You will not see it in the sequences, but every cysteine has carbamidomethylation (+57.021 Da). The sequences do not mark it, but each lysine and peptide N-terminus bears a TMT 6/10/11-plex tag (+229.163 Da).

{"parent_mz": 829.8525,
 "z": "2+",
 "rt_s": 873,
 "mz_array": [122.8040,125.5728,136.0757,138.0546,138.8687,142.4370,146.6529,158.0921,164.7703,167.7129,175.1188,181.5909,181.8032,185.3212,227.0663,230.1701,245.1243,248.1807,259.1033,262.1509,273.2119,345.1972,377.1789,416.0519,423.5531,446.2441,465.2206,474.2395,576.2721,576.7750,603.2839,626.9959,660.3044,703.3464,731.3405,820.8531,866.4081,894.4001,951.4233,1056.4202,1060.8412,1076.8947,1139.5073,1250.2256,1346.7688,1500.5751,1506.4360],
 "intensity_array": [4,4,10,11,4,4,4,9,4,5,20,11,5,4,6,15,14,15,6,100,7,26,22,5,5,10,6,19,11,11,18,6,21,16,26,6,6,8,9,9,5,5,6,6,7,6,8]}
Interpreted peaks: 175.1188 = y_1 +R, 262.1509 = y_2 +S, 377.1789 = y_3 +D, 1056.4202 = y_10, 345.1972 = b_1 +D, 474.2395 = b_2 +E, 603.2839 = b_3 +E, 660.3044 = b_4 +G, 731.3405 = b_5 +A, 894.4001 = b_6 +Y, 951.4233 = b_7 +G, 158.0921 = y_1-17, 245.1243 = y_2-17, 446.2441 = a_2, 703.3464 = a_5, 866.4081 = a_6, 820.8531 = p-18(2+), 136.0757 = Y immonium, 230.1701 = whole tag
Potential peptides:
  DEEGAYGSEDDSR (secure)
Chemical formula: C63[13C]4H100N17[15N]O31 | Calculated monoisotopic mass: 1657.6906 Da | Precursor mass error: -0.1 ppm | Share of listed intensity explained: 67% | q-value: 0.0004 | Protein: GIMAP1 (Gimap1, A0JPJ5) | Protein positions: 9-21 | Species: Rattus norvegicus | Measured neutral mass: 1657.690 Da

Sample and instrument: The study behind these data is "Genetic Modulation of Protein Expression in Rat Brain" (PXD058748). The biological source of the sample is Rattus norvegicus. The sample: material: whole brain. Protein digestion was performed with trypsin. Instrument used: Orbitrap Fusion. Fragmentation used: HCD.